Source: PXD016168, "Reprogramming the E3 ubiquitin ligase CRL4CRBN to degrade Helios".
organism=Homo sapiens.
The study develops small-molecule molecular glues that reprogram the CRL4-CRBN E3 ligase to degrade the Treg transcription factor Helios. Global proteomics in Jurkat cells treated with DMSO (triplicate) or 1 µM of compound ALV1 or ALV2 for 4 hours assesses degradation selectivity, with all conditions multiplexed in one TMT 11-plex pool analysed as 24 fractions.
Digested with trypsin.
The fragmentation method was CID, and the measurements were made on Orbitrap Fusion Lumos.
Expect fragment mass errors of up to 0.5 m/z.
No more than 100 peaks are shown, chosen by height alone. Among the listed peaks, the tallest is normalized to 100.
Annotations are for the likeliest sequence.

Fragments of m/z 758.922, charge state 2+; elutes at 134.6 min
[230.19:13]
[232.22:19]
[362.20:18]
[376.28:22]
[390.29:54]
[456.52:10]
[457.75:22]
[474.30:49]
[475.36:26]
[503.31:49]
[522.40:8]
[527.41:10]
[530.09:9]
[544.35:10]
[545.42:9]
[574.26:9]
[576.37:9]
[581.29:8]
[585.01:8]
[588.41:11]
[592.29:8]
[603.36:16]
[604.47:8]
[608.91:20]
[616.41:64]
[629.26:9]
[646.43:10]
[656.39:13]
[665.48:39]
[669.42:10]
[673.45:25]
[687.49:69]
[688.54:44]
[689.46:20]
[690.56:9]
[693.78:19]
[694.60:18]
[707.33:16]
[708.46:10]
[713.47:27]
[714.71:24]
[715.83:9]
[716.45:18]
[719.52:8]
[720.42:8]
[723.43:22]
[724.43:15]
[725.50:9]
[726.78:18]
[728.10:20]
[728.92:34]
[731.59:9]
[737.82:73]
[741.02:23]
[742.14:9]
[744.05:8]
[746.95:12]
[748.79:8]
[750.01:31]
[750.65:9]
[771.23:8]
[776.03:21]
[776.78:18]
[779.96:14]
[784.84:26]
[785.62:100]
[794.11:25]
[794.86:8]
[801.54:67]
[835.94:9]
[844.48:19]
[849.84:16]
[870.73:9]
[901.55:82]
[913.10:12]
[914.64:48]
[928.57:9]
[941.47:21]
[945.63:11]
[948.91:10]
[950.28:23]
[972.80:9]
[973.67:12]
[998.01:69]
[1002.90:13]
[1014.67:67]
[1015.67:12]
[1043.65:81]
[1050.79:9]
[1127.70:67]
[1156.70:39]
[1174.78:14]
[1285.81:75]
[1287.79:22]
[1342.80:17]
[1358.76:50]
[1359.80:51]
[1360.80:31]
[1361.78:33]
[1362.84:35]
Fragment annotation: 232.22 y2 +GR; 474.30 y4 +LE; 603.36 y5 +E; 716.45 y6 +I; 844.48 y7 +Q; 901.55 y8 +G; 1014.67 y9 +L; 1127.70 y10 +L; 390.29 b1 +[TMT6plex]-C[Carbamidomethyl]; 503.31 b2 +L; 616.41 b3 +L; 673.45 b4 +G; 801.54 b5 +Q; 914.64 b6 +I; 1043.65 b7 +E; 1156.70 b8 +L; 1285.81 b9 +E; 1342.80 b10 +G; 362.20 a1; 588.41 a3; 750.01 precursor-H2O^2; 604.47 y5 13C; 1015.67 y9 13C
Call: [TMT6plex]-C[Carbamidomethyl]LLGQIELEGR
Confidence: 0.99
Also possible: none in contention
Modifications: a TMT 6/10/11-plex tag on the N-terminus and carbamidomethylation on C1
Formula: C62[13C]4H114N17[15N]O20S
Intensity explained: 38%
Backbone bonds with an ion: 10 of 10
From protein: DNA-directed RNA polymerase I subunit RPA1 (POLR1A, O95602)
Precursor neutral mass: 1515.829 Da
Specificity: one end was not made by the enzyme